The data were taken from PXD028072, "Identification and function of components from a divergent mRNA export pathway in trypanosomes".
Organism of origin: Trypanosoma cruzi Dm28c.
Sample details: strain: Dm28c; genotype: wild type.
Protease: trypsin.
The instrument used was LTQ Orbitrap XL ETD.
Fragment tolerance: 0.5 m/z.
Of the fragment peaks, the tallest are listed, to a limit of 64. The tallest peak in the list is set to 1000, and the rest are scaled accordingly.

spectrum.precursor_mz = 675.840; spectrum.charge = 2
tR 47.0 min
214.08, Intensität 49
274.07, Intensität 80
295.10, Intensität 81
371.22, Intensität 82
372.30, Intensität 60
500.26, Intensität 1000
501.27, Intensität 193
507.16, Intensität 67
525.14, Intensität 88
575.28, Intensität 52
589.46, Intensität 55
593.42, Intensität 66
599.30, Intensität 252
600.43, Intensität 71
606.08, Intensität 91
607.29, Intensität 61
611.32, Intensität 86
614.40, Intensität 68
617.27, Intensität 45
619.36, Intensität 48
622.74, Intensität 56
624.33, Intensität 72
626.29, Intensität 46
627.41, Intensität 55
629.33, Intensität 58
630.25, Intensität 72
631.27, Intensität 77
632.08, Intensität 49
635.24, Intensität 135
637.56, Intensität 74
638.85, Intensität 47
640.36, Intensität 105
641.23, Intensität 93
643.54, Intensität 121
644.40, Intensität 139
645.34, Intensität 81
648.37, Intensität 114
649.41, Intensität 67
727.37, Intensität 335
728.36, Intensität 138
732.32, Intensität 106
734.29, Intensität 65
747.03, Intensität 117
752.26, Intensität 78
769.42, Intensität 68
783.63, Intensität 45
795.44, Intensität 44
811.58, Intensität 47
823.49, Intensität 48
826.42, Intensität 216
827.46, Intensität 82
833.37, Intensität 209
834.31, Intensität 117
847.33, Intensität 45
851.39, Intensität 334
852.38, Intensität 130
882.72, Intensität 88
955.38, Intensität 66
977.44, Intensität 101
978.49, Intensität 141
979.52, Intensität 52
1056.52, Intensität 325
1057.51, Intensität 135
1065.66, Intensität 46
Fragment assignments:
y2 +VR	274.07
y4 +PE	500.26
y5 +V	599.30
y6 +Q	727.37
y7 +V	826.42
y9 +TE	1056.52
b2 +FM(+15.99)	295.10
b4 +TE	525.14
b5 +V	624.33
b6 +Q	752.26
b7 +V	851.39
b4-H2O	507.16
b6-H2O	734.29
b7-H2O	833.37
y4 13C	501.27
y5 13C	600.43
y6 13C	728.36
y7 13C	827.46
b7 13C	852.38
y9 13C	1057.51
Leading candidate: FM(+15.99)TEVQVPEVR
ID confidence: 0.99
Chemical formula: C59H95N15O19S | Matched intensity: 55% | Bond coverage: 6 of 10 | Neutral mass: 1349.665 Da | Stretches of unproven order: F1-M2, T3-E4, P8-E9, V10-R11